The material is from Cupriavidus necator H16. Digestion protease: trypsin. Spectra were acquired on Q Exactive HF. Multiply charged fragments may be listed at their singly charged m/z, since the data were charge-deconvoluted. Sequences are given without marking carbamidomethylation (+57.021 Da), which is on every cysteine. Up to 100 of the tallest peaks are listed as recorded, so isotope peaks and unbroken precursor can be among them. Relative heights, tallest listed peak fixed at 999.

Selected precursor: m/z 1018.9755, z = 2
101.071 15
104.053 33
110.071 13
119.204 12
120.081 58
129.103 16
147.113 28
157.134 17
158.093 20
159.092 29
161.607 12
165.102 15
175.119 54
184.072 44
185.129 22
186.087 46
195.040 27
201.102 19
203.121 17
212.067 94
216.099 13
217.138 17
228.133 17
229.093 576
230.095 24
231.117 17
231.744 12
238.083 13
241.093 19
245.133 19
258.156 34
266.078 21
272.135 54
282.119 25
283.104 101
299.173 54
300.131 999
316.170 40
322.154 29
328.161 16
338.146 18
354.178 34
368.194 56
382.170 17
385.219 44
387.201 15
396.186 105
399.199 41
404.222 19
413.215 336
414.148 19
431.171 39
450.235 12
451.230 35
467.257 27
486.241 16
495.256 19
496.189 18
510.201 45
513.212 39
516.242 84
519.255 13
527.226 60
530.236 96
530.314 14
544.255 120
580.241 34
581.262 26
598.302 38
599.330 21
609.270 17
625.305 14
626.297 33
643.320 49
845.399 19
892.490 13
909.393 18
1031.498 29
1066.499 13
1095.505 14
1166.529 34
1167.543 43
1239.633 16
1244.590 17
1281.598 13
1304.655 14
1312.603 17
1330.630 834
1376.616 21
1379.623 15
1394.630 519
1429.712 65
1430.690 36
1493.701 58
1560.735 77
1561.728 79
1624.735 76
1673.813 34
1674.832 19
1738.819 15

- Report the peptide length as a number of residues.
  18 residues.

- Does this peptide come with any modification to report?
  Yes, it carries oxidation on M17.

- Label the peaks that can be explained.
  104.053 immonium M, 157.134 internal AI-CO, 158.093 y1-NH3, 175.119 y1, 185.129 internal AI, 186.087 internal NA, 201.102 a2, 203.121 internal MV-CO, 212.067 b2-NH3, 217.138 internal IM-CO, 229.093 b2, 230.095 b2 M+1, 231.117 internal MV, 245.133 internal IM, 258.156 y2-CH4SO, 272.135 a3, 282.119 b3-H2O, 283.104 b3-NH3, 299.173 internal NAI, 300.131 b3, 316.170 internal AIM, 322.154 y2, 385.219 a4, 387.201 y3-CH4SO, 396.186 b4-NH3, 413.215 b4, 486.241 internal PMASV, 516.242 y4-CH4SO, 527.226 b5-NH3, 544.255 b5, 580.241 y4, 626.297 b6-NH3, 643.320 b6, 845.399 y7-CH4SO, 909.393 y7, 1031.498 y9-CH4SO, 1095.505 y9, 1166.529 y10, 1330.630 y12-CH4SO, 1376.616 y12-H2O, 1394.630 y12, 1493.701 y13, 1560.735 y14-CH4SO, 1561.728 y14-CH4SO M+1, 1624.735 y14

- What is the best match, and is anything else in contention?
  1. NNAIMVPMASVLTDEEM(ox)R [high]

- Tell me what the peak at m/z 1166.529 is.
  The peak at m/z 1166.529 comes from y10, that is, the last 10 residues (ASVLTDEEMR), charge 1+.

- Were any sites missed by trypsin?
  Missed cleavages: none.